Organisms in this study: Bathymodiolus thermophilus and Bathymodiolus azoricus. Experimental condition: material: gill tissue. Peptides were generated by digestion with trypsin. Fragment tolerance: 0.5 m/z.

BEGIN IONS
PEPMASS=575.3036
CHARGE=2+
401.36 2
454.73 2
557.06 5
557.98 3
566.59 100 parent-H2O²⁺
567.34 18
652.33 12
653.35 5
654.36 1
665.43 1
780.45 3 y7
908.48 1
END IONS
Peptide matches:
1. QLKDFQSGAR 90%
Molecular formula: C49H80N16O16
Mass error: -1.0 ppm
Share of listed intensity explained: 67%
Cleavages seen: 1 of 9
Order not shown by the fragments: Q1-K3, D4-R10